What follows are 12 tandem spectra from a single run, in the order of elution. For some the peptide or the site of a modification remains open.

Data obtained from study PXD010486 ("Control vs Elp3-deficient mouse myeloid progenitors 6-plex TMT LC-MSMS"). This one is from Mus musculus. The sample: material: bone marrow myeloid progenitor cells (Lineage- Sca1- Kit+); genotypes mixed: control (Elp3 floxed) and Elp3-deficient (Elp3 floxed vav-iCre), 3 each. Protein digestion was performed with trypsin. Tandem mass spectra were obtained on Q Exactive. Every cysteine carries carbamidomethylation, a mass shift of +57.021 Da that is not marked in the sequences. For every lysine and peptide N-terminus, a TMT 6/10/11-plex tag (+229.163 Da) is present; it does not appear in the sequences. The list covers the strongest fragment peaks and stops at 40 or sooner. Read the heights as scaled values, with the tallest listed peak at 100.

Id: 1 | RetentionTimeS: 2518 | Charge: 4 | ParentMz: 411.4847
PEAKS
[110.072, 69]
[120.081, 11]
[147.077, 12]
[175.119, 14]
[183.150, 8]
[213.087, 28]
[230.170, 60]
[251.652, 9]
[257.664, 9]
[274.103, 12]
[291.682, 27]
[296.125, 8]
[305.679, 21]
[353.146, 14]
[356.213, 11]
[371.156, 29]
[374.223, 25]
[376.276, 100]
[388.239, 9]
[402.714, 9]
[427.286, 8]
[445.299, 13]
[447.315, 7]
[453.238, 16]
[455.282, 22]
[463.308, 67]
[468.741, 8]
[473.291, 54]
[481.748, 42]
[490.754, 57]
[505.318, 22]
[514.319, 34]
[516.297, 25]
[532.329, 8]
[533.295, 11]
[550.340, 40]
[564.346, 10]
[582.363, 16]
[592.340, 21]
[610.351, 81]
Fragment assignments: -
Proposed sequence: unassigned

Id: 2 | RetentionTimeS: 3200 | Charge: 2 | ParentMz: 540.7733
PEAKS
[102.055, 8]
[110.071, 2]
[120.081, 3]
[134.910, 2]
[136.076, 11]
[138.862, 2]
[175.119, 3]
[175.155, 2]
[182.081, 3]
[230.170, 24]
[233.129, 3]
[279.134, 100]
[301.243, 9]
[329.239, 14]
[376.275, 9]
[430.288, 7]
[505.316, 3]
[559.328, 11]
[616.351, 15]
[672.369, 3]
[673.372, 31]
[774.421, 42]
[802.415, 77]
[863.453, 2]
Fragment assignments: 102.06 immonium E | 136.08 immonium Y | 182.08 y1 | 230.17 tag ion | 279.13 y2 | 301.24 a1 | 329.24 b1 | 430.29 b2 | 559.33 b3 | 616.35 b4 | 673.37 b5 | 774.42 a6 | 802.42 b6
Proposed sequence: VTEGGEPY
Assignment confidence: 99%

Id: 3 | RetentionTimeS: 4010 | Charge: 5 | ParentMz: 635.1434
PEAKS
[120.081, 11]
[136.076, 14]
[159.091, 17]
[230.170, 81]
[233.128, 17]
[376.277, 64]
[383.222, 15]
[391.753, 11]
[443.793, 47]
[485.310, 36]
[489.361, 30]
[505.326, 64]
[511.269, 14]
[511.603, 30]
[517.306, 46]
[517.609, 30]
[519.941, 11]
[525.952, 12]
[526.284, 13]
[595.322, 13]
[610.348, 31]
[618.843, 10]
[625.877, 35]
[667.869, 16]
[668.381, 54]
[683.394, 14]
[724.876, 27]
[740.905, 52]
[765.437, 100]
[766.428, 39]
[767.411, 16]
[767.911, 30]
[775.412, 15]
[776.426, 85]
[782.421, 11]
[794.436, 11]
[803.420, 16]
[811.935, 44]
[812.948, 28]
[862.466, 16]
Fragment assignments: 136.08 immonium Y | 159.09 immonium W | 230.17 tag ion | 376.28 y1 | 383.22 y4^2+ | 443.79 b4^2+ | 505.33 y2 | 517.31 b5^2+ | 610.35 b6^2+ | 625.88 y6^2+ | 667.87 b7^2+ | 668.38 y3 | 683.39 y7^2+ | 724.88 b8^2+ | 740.91 y8^2+ | 765.44 y4 | 767.41 y9-H2O^2+ | 767.91 y9-NH3^2+ | 775.41 b9^2+ | 776.43 y9^2+ | 803.42 y10-NH3^2+ | 811.94 y10^2+ | 862.47 y11^2+
Proposed sequence: KLGEM(+15.99)WN(+0.98)NTAADDKQPYEK
Assignment confidence: 80%
Other contenders: KLGEM(+15.99)WNN(+0.98)TAADDKQPYEK (15%)
Positional isomers that this scan does not fully resolve.

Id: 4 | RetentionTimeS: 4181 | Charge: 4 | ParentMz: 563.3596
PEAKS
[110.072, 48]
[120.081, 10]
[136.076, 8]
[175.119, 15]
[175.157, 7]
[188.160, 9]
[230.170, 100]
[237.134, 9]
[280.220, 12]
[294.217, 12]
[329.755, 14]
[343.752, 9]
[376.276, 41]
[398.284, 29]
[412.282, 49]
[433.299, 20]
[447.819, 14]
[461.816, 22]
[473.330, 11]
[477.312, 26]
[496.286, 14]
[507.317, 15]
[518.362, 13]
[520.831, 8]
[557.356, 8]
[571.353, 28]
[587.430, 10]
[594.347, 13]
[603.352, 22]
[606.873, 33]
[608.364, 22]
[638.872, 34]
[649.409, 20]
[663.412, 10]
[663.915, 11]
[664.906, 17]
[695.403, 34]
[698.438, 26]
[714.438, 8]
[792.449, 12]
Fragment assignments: 110.07 immonium H | 120.08 immonium F | 136.08 immonium Y | 230.17 tag ion | 237.13 internal VH | 294.22 b1^2+ | 343.75 b2^2+ | 376.28 y1 | 412.28 b3^2+ | 433.30 y2 | 461.82 b4^2+ | 477.31 y4^2+ | 518.36 b5^2+ | 587.43 b1 | 608.36 y6^2+ | 649.41 b7^2+ | 664.91 y7^2+ | 714.44 y8^2+
Proposed sequence: KVHVIFN(+0.98)YKGK
Assignment confidence: 98%

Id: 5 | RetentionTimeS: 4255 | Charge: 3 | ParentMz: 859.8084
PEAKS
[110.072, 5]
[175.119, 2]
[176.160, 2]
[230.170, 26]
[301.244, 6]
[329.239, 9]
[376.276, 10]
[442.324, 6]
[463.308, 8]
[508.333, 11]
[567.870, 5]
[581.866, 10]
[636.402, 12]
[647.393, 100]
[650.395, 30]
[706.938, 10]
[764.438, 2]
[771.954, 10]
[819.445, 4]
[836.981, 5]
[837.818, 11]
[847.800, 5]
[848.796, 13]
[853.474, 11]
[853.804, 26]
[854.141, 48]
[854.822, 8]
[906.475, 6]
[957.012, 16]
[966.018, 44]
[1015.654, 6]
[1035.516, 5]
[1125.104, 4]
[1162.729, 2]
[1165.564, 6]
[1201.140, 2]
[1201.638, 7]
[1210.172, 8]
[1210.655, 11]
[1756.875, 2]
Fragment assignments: -
Proposed sequence: not identified

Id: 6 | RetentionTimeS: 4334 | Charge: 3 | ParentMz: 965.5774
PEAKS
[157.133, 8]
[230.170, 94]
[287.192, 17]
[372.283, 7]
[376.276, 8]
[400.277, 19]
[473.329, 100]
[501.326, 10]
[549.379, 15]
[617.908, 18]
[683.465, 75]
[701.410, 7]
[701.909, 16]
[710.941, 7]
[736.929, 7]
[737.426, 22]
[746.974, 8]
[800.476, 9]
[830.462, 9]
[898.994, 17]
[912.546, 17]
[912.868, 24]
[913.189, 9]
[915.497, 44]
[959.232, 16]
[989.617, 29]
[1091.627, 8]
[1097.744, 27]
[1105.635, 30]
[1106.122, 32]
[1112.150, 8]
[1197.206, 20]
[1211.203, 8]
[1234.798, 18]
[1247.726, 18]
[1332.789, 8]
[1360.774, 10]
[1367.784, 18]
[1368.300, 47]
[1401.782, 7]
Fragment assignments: 230.17 tag ion | 287.19 b1 | 372.28 a2 | 376.28 y1 | 400.28 b2 | 473.33 y2 | 501.33 b3 | 549.38 y6^2+ | 617.91 y7^2+ | 683.47 y4 | 701.41 b9^2+ | 701.91 b9^2+ M+1 | 710.94 y8^2+ | 736.93 b10^2+ | 737.43 b10^2+ M+1 | 800.48 b6 | 915.50 b7 | 959.23 parent-NH3^3+ | 989.62 y11^2+ | 1097.74 y6 | 1105.64 b14^2+ | 1234.80 y7 | 1401.78 b9
Proposed sequence: GITGIEDKEAWHGKPLPK as its M+2 isotope
Assignment confidence: 99%

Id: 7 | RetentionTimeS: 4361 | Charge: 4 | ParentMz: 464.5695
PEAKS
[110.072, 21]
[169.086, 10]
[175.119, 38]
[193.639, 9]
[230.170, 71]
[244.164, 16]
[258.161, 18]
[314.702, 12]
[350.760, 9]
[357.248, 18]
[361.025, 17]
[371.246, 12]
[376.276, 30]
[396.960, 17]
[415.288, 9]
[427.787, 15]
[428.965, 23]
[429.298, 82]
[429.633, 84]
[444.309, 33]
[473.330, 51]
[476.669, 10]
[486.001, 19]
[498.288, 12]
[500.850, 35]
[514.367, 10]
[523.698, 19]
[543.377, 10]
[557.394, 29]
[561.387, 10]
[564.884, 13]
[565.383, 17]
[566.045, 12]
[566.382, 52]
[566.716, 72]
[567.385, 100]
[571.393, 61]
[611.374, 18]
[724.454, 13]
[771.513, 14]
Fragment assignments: 193.64 b1^2+ | 230.17 tag ion | 258.16 b2^2+ | 314.70 b3^2+ | 371.25 b4^2+ | 376.28 y1 | 427.79 b5^2+ | 444.31 y4^2+ | 473.33 y2 | 498.29 b2-NH3 | 500.85 y5^2+ | 557.39 y6^2+ | 611.37 b3-NH3 | 724.45 b4-NH3
Proposed sequence: RELILLGKPK as its M+1 isotope
Assignment confidence: 99%

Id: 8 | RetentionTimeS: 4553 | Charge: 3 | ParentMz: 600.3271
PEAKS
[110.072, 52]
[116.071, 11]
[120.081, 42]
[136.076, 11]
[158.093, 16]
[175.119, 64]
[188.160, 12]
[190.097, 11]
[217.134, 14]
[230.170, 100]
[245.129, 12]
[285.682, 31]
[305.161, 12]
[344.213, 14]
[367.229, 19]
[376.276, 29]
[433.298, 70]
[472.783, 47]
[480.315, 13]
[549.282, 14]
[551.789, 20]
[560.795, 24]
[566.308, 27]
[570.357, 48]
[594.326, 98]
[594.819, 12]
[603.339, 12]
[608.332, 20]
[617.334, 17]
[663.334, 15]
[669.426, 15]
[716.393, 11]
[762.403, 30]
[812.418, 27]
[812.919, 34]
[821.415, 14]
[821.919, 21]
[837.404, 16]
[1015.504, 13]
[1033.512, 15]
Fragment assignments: -
Proposed sequence: no reliable match

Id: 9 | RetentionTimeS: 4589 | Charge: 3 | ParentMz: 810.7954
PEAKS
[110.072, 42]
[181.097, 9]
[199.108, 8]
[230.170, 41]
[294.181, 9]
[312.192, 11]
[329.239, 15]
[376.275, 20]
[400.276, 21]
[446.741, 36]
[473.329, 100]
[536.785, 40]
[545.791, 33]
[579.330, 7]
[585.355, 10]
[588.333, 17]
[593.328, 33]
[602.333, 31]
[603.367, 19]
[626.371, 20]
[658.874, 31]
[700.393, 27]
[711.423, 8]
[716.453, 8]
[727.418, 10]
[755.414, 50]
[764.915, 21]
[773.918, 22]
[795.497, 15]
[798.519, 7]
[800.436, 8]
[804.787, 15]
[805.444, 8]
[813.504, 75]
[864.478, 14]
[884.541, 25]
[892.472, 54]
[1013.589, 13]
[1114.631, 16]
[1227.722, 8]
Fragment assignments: -
Proposed sequence: unidentified

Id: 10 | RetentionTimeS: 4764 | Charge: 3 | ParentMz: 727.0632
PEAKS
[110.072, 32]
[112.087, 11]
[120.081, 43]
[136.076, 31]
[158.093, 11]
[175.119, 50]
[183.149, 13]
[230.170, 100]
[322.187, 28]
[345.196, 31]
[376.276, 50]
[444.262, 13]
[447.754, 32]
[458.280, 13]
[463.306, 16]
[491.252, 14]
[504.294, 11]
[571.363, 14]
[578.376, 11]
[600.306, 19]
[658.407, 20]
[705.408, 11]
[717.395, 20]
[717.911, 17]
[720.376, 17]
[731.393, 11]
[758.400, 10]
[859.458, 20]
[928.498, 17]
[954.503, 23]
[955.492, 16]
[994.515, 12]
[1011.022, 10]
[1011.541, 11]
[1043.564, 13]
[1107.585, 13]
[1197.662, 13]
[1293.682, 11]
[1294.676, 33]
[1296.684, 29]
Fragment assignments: 110.07 immonium H | 112.09 immonium R-NH3 | 120.08 immonium F | 158.09 y1-NH3 | 175.12 y1 | 230.17 tag ion | 447.75 b6^2+ | 504.29 b7^2+ | 600.31 y5 | 954.50 y8 | 994.52 b16-NH3^2+
Proposed sequence: HQTLQGLAFP(+15.99)LQPEAQR
Assignment confidence: 35%
Other contenders: another sequence or form (65%)

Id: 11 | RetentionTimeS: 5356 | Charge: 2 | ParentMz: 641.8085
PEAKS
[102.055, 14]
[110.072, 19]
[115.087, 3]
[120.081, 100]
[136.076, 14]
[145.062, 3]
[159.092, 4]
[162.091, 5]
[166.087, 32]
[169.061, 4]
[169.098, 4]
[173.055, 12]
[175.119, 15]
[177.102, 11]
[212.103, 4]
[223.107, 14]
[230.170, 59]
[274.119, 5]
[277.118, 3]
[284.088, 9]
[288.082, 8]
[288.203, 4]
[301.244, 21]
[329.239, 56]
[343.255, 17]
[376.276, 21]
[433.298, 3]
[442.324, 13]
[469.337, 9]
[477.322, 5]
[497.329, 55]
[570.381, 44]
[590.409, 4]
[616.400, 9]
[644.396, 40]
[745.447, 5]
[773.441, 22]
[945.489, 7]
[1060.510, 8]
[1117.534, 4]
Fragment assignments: 102.06 immonium E | 120.08 immonium F | 145.06 internal GD-CO | 166.09 y1 | 169.10 internal PA | 173.06 internal GD | 223.11 y2 | 230.17 tag ion | 277.12 internal FE | 288.08 internal GDD | 301.24 a1 | 329.24 b1 | 469.34 a3 | 497.33 b3 | 616.40 a4 | 644.40 b4 | 745.45 a5 | 773.44 b5 | 945.49 b7 | 1060.51 b8 | 1117.53 b9
Proposed sequence: VPAFEGDDGF
Assignment confidence: 90%

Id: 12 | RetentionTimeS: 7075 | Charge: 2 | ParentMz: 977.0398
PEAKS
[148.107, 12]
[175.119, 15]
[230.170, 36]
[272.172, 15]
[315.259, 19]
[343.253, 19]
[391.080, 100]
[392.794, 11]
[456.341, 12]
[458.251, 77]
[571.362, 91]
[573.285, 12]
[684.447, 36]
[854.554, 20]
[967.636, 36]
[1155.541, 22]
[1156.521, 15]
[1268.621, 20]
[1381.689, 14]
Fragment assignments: 175.12 y1 | 230.17 tag ion | 272.17 y2 | 315.26 a1 | 343.25 b1 | 456.34 b2 | 458.25 y3 | 571.36 b3 | 573.29 y4 | 684.45 b4 | 854.55 b6 | 967.64 b7 | 1155.54 y10 | 1268.62 y11
Proposed sequence: ILDIIGLPGEEDWPR as its M+1 isotope
Assignment confidence: 99%